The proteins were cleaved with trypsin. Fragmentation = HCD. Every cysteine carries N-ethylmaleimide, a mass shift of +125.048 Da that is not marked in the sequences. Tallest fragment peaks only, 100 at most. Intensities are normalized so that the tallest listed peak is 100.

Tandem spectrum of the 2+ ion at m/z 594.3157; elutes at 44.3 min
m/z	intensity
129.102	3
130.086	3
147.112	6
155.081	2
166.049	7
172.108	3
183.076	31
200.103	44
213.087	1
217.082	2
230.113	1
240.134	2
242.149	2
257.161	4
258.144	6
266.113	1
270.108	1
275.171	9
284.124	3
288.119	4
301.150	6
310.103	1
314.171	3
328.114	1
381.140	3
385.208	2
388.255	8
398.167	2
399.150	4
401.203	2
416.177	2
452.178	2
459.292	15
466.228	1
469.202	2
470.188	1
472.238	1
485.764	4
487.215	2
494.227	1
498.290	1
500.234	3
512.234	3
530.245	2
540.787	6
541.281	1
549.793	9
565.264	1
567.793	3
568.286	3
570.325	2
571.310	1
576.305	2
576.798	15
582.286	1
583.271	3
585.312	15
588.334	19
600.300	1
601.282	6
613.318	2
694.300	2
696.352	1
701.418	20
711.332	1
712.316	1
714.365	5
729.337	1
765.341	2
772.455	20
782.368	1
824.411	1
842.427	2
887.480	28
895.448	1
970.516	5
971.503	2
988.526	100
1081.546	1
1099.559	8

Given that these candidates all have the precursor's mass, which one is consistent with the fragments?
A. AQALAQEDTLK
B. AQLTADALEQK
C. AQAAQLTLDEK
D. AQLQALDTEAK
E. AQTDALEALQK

AQTDALEALQK, labeled E. Ion matches (b and y): 3 for A, 6 for B, 3 for C, 3 for D and 15 for E.

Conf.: 99%
Assignments: 129.102 y1-18; 130.086 y1-17; 147.112 y1; 172.108 a2; 183.076 b2-17; 200.103 b2; 217.082 internal-TD; 230.113 internal-QT; 242.149 internal-LQ; 257.161 y2-18; 258.144 y2-17; 270.108 internal-TDA-18; 275.171 y2; 284.124 b3-17; 288.119 internal-TDA; 301.150 b3; 314.171 internal-ALE; 385.208 internal-ALEA; 388.255 y3; 398.167 b4-18; 399.150 b4-17; 401.203 internal-TDAL; 416.177 b4; 459.292 y4; 469.202 b5-18; 470.188 b5-17; 485.764 y9-18^2+; 487.215 b5; 549.793 y10-18^2+; 570.325 y5-18; 571.310 y5-17; 582.286 b6-18; 583.271 b6-17; 585.312 p-18^2+; 588.334 y5; 600.300 b6; 701.418 y6; 711.332 b7-18; 712.316 b7-17; 729.337 b7; 772.455 y7; 782.368 b8-18; 887.480 y8; 895.448 b9-18; 970.516 y9-18; 971.503 y9-17; 988.526 y9; 1099.559 y10-17